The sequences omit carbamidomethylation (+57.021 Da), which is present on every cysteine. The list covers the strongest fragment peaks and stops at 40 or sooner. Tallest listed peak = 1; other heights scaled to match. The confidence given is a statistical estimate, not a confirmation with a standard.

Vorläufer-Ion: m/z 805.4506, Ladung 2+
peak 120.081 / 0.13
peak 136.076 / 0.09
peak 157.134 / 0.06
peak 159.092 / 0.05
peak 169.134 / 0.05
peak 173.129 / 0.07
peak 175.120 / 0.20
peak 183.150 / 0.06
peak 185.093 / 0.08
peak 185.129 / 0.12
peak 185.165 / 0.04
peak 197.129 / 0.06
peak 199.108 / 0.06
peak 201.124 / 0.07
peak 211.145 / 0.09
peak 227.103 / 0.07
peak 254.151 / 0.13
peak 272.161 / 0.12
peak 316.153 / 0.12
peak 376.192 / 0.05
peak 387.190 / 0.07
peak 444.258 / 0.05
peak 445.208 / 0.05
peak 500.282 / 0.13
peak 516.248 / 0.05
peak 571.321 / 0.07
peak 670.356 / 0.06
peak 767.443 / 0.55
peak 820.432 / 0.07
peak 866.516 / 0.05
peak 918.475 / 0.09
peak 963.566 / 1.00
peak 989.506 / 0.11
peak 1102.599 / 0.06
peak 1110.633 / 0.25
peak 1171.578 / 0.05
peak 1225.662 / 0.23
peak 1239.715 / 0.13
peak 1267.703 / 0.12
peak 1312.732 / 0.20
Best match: LASIDFPVPVAPLDR
Conf.: very high, 99%
PTMs: none; Molecular formula: C75H120N18O21; Calculated mass: 1608.8875 Da; Bond coverage: 9 of 14; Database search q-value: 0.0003; Organism: Streptomyces rimosus; Residues whose order the peaks leave open: L1-A2, D5-F6, P9-V10, P12-D14
What each peak is:
peak 120.081 / 0.13 imm(F)
peak 136.076 / 0.09 n/a
peak 157.134 / 0.06 a2
peak 159.092 / 0.05 n/a
peak 169.134 / 0.05 int(PV-CO)
peak 173.129 / 0.07 int(SI-CO)
peak 175.120 / 0.20 y1
peak 183.150 / 0.06 int(PL-CO)
peak 185.093 / 0.08 n/a
peak 185.129 / 0.12 b2
peak 185.165 / 0.04 n/a
peak 197.129 / 0.06 int(PV)
peak 199.108 / 0.06 n/a
peak 201.124 / 0.07 int(SI)
peak 211.145 / 0.09 int(PL)
peak 227.103 / 0.07 n/a
peak 254.151 / 0.13 b3-H2O
peak 272.161 / 0.12 b3
peak 316.153 / 0.12 int(SID)
peak 376.192 / 0.05 n/a
peak 387.190 / 0.07 int(ASID)
peak 444.258 / 0.05 n/a
peak 445.208 / 0.05 n/a
peak 500.282 / 0.13 y4
peak 516.248 / 0.05 n/a
peak 571.321 / 0.07 y5
peak 670.356 / 0.06 n/a
peak 767.443 / 0.55 y7
peak 820.432 / 0.07 n/a
peak 866.516 / 0.05 y8
peak 918.475 / 0.09 n/a
peak 963.566 / 1.00 y9
peak 989.506 / 0.11 n/a
peak 1102.599 / 0.06 n/a
peak 1110.633 / 0.25 b11
peak 1171.578 / 0.05 n/a
peak 1225.662 / 0.23 y11
peak 1239.715 / 0.13 n/a
peak 1267.703 / 0.12 n/a
peak 1312.732 / 0.20 n/a

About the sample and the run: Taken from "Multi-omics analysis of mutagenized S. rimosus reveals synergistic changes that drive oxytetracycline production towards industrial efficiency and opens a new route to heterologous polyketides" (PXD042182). Taxon: Streptomyces rimosus subsp. rimosus. Experimental condition: material: cells. Proteins were proteolysed with trypsin. Acquired on Q Exactive HF. Processing: isotope clusters collapsed and converted to charge 1; other peaks left as measured.